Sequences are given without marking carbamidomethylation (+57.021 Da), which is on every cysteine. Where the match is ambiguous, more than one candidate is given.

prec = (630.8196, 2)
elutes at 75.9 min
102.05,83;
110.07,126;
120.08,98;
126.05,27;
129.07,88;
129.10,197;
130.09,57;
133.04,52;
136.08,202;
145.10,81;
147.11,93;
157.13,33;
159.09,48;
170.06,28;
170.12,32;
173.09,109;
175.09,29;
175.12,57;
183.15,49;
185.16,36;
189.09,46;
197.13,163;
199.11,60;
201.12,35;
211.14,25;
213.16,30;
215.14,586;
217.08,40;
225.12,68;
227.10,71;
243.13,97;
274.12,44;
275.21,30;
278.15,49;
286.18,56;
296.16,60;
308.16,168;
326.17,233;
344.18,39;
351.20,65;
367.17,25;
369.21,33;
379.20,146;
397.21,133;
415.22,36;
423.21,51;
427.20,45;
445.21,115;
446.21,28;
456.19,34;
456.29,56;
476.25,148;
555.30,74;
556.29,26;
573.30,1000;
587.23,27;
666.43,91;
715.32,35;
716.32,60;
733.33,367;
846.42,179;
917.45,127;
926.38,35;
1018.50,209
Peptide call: EITALCPPTMK
Confidence in the match: confident
Theoretical neutral mass: 1259.6254 Da
Intensity explained: 70%
Bond coverage: 9 of 10
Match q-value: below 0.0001
Source protein: Actin (MEDL_48047, A0A8S3TVQ9)
Location: 317-327
Species: Mytilus edulis
Order not shown by the fragments: E1-I2
Peak annotations:
mz,ion
102.05,a1
129.10,y1-H2O
130.09,y1-NH3
133.04,immonium C(cam)
145.10,internal-TA-CO
147.11,y1
173.09,internal-TA
199.11,internal-PT
215.14,a2
225.12,b2-H2O
243.13,b2
274.12,internal-LC
278.15,y2
286.18,internal-ITA
296.16,internal-PPT
326.17,b3-H2O
344.18,b3
367.17,y6(2+)
379.20,y3
397.21,b4-H2O
415.22,b4
427.20,internal-PPTM
446.21,internal-TALC
456.19,internal-CPPT
476.25,y4
555.30,y5-H2O
573.30,y5
715.32,y6-H2O
716.32,y6-NH3
733.33,y6
846.42,y7
917.45,y8
1018.50,y9

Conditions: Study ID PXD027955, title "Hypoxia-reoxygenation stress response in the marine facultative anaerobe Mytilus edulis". Biological source: Mytilus edulis. The sample: material: digestive gland mitochondria; extract: phosphoprotein enrichment; treatment: normoxic control. Enzymatic digestion was performed using trypsin. The instrument in this experiment was Q Exactive.